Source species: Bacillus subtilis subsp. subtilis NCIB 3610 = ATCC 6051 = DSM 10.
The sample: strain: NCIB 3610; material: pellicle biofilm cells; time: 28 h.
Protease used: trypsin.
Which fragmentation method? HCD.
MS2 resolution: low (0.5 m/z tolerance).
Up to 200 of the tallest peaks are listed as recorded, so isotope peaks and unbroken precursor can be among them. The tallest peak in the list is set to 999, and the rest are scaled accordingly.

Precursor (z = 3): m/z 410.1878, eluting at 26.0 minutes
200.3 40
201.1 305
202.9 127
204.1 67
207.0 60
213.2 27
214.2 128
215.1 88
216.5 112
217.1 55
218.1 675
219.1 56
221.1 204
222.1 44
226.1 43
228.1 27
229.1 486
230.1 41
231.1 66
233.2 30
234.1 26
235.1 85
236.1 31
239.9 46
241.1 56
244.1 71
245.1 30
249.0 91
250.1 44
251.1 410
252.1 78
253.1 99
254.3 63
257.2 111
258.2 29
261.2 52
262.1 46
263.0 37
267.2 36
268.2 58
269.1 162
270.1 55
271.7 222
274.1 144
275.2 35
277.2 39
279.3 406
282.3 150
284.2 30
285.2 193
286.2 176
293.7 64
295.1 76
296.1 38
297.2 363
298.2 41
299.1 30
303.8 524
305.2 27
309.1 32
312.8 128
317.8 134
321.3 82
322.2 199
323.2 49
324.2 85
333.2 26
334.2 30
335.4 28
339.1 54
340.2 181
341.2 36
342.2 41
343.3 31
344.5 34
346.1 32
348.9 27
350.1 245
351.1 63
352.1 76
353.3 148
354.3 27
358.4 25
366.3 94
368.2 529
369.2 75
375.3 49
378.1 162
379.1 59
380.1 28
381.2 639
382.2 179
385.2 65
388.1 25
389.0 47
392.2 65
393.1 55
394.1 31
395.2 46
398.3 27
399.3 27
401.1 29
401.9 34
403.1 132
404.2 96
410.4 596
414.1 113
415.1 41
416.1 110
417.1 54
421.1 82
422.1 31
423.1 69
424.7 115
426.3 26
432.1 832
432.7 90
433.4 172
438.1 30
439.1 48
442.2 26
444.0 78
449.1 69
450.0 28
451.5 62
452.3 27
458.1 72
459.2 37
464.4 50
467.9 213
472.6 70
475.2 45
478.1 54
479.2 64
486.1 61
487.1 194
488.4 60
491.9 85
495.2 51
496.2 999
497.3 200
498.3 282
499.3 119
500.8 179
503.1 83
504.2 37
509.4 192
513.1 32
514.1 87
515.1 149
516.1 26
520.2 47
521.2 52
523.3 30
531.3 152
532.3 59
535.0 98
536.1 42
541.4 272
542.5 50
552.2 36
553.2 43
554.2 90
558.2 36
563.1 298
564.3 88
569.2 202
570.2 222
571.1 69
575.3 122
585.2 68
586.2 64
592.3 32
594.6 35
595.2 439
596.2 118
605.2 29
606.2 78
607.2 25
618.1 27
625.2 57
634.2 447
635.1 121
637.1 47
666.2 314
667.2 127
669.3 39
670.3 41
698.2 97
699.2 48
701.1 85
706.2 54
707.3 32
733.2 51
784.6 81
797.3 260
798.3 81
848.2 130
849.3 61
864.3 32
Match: FM(+15.99)HMAVDYAK - 99%
Modified residues: oxidation on M2 | Monoisotopic mass: 1227.5417 Da | Precursor error: -0.1 ppm | Explained intensity: 30% | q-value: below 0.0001 | Order not shown by the fragments: F1-M2, A9-K10
Identified fragments:
216.5	b3^2
218.1	y2
317.8	b5^2
381.2	y3
382.2	y3 13C
414.1	b3-H2O
415.1	b3-H2O 13C
424.7	b7^2
432.1	b3
467.9	y8^2
496.2	y4
497.3	y4 13C
563.1	b4
564.3	b4 13C
595.2	y5
596.2	y5 13C
634.2	b5
635.1	b5 13C
666.2	y6
667.2	y6 13C
797.3	y7
798.3	y7 13C
848.2	b7
849.3	b7 13C